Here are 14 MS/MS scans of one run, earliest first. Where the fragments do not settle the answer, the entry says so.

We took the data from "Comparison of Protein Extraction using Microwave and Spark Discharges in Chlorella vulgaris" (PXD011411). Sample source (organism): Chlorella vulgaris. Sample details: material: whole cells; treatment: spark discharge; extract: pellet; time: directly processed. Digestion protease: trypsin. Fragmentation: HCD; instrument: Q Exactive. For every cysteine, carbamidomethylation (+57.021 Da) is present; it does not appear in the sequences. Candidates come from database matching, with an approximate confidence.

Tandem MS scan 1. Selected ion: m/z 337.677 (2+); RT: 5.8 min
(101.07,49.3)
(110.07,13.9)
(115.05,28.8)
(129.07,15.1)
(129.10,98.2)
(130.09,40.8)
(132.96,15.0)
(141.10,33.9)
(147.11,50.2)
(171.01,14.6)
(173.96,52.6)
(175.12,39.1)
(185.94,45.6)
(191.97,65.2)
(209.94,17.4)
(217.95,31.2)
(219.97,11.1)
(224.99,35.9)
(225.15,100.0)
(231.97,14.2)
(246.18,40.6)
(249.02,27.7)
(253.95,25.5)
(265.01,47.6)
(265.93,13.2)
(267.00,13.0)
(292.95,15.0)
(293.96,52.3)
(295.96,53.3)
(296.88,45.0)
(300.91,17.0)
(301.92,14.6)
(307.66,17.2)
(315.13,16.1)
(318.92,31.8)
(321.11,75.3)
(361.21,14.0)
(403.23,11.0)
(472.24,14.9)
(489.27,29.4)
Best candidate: GGAQDVK
Chance of being right: 0.85
Fragment assignments: 101.07 = Q immonium | 115.05 = b2 | 129.10 = y1-H2O | 130.09 = y1-NH3 | 147.11 = y1 | 246.18 = y2 | 361.21 = y3 | 472.24 = y4-NH3 | 489.27 = y4

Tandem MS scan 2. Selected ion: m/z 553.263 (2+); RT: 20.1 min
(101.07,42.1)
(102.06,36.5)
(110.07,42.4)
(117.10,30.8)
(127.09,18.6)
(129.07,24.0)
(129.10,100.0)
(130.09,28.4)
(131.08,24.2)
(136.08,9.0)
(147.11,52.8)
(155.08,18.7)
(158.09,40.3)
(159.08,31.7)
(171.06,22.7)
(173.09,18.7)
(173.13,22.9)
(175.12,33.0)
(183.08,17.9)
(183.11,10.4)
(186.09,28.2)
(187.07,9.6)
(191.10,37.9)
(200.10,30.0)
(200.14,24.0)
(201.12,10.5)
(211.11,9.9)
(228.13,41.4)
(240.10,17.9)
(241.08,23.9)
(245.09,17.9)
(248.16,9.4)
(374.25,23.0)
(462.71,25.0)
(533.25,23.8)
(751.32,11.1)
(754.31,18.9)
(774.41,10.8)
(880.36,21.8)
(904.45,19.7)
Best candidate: no peptide assigned

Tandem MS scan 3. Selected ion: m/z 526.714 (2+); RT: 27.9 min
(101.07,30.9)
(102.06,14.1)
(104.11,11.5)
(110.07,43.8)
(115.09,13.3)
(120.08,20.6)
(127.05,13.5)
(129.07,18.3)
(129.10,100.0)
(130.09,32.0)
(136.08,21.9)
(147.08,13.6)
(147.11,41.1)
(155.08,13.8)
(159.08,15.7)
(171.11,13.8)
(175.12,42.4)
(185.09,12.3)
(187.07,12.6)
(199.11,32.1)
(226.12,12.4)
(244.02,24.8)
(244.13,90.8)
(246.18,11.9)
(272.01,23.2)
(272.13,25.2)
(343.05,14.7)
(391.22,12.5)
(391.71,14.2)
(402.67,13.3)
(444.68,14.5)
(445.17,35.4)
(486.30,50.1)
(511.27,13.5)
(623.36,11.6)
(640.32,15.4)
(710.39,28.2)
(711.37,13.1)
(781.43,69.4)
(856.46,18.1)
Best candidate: unidentified

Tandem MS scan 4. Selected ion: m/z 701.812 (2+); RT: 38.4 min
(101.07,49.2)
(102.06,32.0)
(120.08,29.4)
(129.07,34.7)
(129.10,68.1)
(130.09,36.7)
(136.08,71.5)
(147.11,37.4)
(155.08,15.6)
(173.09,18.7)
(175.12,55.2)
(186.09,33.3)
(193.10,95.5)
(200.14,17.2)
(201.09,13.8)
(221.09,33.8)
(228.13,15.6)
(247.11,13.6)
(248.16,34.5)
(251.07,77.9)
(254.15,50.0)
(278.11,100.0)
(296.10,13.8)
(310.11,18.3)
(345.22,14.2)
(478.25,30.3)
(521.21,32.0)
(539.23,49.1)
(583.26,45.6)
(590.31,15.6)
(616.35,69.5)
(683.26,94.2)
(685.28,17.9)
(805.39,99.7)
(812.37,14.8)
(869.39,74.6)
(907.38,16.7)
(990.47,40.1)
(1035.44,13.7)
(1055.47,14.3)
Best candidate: GYGAGQGGTAGFGM[Oxidation]R
Chance of being right: 0.90
Fragment assignments: 101.07 = Q immonium | 120.08 = F immonium | 136.08 = Y immonium | 175.12 = y1 | 186.09 = internal-GAG | 193.10 = a2 | 221.09 = b2 | 278.11 = b3 | 583.26 = y5 | 590.31 = y6-CH4SO | 805.39 = y9-CH4SO | 812.37 = y8 | 869.39 = y9 | 990.47 = y11-CH4SO

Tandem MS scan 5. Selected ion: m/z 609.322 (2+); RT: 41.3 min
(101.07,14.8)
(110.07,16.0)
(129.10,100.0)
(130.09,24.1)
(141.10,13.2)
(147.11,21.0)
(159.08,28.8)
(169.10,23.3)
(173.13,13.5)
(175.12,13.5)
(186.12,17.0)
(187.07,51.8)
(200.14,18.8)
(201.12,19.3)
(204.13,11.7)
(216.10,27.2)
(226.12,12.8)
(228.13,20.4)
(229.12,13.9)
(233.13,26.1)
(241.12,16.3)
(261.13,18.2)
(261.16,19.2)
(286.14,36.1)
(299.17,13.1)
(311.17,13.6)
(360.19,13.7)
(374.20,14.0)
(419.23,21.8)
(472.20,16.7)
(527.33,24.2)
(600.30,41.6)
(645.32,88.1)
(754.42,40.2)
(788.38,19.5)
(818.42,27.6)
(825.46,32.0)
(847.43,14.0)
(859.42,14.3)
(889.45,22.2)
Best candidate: GASLAGSM[Oxidation]PVGVR
Chance of being right: 0.70
Fragment assignments: 101.07 = a2 | 175.12 = y1 | 216.10 = b3 | 311.17 = b4-H2O | 527.33 = y5 | 754.42 = y8-CH4SO | 818.42 = y8 | 825.46 = y9-CH4SO | 889.45 = y9

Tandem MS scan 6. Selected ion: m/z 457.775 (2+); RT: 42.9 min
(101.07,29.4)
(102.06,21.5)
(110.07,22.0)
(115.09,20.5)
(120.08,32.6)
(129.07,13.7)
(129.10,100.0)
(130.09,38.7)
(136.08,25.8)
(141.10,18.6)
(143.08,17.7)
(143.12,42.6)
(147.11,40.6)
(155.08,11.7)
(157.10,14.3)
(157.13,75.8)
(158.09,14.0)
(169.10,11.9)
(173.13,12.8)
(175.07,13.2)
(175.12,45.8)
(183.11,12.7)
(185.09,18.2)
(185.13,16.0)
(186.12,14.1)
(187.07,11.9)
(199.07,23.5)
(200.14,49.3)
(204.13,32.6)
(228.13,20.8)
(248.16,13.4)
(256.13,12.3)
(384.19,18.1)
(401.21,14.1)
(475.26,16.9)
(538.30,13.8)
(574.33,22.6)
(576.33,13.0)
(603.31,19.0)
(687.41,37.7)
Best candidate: NILVATGAR
Chance of being right: 0.75
Fragment assignments: 158.09 = y1-NH3 | 175.12 = y1 | 200.14 = a2 | 228.13 = b2 | 475.26 = y5 | 574.33 = y6 | 687.41 = y7

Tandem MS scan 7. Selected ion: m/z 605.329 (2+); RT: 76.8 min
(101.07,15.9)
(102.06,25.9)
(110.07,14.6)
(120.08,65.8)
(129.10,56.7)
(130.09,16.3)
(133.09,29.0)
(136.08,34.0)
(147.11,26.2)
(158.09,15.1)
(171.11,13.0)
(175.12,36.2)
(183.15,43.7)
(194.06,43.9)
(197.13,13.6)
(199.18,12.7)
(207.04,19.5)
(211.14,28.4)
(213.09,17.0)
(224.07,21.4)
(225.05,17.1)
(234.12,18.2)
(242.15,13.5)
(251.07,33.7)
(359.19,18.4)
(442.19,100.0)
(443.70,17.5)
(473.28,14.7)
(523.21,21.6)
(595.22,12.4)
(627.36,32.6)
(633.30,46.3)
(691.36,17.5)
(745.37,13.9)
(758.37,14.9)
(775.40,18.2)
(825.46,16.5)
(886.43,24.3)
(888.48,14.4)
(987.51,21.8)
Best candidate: [Gln->pyro-Glu]-QLPLQQGEVSK
Chance of being right: 0.60
Fragment assignments: 101.07 = Q immonium | 102.06 = E immonium | 129.10 = y1-H2O | 130.09 = y1-NH3 | 147.11 = y1 | 197.13 = a2 | 758.37 = y7-NH3 | 775.40 = y7 | 888.48 = y8

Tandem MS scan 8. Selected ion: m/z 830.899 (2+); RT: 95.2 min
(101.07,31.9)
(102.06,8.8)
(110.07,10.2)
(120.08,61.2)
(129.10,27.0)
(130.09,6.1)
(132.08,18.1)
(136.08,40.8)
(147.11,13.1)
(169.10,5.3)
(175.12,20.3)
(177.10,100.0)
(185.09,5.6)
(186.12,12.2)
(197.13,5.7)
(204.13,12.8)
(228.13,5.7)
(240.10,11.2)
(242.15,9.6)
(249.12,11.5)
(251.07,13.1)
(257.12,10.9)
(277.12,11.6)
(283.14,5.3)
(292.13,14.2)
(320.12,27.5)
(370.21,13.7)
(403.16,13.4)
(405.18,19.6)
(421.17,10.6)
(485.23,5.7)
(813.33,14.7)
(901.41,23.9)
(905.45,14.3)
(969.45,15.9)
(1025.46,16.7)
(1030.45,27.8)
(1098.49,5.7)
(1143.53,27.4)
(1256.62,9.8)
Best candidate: FEQLLESNTYNFR
Chance of being right: 0.90
Fragment assignments: 101.07 = Q immonium | 102.06 = E immonium | 120.08 = F immonium | 136.08 = Y immonium | 175.12 = y1 | 249.12 = a2 | 277.12 = b2 | 405.18 = b3 | 901.41 = y7 | 1030.45 = y8 | 1143.53 = y9 | 1256.62 = y10

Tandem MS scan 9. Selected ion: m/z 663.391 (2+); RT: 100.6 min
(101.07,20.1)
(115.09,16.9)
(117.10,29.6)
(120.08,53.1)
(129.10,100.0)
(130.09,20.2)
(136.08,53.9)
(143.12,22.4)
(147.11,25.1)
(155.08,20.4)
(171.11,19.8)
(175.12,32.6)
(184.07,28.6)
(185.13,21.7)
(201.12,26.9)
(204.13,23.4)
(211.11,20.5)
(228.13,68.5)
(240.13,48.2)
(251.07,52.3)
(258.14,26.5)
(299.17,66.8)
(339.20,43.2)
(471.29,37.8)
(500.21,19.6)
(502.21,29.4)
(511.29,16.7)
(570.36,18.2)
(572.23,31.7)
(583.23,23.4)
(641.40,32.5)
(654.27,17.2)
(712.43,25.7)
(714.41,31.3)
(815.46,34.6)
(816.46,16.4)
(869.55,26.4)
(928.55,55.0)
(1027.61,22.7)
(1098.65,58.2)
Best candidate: VQAVITPTDLLR
Chance of being right: 0.98
Fragment assignments: 101.07 = Q immonium | 175.12 = y1 | 211.11 = b2-NH3 | 228.13 = b2 | 299.17 = b3 | 714.41 = y6 | 815.46 = y7 | 928.55 = y8 | 1027.61 = y9 | 1098.65 = y10

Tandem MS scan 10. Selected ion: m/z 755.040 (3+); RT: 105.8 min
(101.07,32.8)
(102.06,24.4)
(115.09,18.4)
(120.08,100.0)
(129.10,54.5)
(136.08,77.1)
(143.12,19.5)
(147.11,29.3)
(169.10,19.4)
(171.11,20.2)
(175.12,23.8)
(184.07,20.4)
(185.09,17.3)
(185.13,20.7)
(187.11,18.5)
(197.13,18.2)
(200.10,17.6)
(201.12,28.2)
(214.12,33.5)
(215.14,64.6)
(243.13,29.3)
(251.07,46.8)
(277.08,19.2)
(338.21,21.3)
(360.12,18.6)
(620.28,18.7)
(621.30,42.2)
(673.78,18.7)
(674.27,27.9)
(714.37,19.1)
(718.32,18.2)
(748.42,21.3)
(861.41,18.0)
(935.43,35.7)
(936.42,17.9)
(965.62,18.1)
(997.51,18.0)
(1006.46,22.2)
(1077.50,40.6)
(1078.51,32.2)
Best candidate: EILAASNM[Oxidation]NLIAASDLDDAATK
Chance of being right: 0.90
Fragment assignments: 102.06 = a1 | 129.10 = y1-H2O | 147.11 = y1 | 187.11 = y4-NH3++ | 215.14 = a2 | 243.13 = b2 | 338.21 = b3-H2O | 620.28 = y6 | 935.43 = y9 | 1006.46 = y10 | 1077.50 = y11

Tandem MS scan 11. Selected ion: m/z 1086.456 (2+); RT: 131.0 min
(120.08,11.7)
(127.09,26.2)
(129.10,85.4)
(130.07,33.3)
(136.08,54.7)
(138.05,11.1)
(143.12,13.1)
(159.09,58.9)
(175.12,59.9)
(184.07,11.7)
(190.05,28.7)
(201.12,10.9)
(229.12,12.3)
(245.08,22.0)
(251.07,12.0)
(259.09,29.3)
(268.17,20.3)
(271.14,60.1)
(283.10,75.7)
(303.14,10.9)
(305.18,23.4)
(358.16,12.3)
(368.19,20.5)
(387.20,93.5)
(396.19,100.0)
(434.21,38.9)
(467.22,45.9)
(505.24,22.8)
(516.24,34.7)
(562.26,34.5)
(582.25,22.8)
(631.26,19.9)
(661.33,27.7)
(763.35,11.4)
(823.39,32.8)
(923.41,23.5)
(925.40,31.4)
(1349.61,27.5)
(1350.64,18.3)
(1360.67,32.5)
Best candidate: not identified

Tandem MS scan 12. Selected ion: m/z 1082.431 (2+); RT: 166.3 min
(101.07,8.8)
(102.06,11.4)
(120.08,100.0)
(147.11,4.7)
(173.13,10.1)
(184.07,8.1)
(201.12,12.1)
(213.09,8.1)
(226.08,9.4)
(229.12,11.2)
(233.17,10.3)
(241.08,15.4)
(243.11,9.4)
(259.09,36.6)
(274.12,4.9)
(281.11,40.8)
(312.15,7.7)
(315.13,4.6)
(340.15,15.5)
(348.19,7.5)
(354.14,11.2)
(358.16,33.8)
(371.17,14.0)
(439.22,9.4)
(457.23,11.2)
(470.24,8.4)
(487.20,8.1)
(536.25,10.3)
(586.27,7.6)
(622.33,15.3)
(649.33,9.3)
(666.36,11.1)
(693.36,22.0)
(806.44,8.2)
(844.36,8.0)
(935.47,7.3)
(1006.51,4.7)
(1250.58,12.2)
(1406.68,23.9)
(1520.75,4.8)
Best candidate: EEVVEEEEDEDM[Oxidation]GFSLFD
Chance of being right: 0.80
Fragment assignments: 102.06 = a1 | 120.08 = F immonium | 173.13 = internal-SL-CO | 201.12 = internal-SL | 229.12 = internal-EV | 241.08 = b2-H2O | 259.09 = b2 | 281.11 = y2 | 340.15 = b3-H2O | 348.19 = internal-FSL | 358.16 = b3 | 439.22 = b4-H2O | 457.23 = b4 | 487.20 = internal-VEEE | 586.27 = b5 | 844.36 = b7

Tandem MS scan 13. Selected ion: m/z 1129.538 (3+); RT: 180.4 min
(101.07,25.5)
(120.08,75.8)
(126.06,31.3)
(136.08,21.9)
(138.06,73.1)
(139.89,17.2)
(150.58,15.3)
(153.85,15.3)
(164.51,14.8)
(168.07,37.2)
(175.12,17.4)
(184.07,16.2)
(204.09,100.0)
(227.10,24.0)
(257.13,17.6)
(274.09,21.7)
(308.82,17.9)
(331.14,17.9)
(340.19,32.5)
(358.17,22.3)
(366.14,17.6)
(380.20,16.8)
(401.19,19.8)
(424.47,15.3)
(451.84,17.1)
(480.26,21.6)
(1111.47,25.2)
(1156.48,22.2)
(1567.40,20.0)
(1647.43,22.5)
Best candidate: unassigned

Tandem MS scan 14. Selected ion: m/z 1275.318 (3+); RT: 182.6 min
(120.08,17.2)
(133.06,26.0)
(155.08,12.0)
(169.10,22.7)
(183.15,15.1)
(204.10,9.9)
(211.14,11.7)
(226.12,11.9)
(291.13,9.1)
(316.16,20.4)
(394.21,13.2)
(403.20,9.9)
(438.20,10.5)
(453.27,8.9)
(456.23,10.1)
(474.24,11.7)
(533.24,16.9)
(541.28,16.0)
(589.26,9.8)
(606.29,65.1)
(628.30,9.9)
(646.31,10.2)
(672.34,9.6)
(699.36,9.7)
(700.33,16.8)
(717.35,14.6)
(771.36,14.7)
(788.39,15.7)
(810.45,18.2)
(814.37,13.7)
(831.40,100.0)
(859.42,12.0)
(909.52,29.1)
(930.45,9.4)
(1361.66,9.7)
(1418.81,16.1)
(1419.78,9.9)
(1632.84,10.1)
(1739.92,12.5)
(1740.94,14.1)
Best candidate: no peptide assigned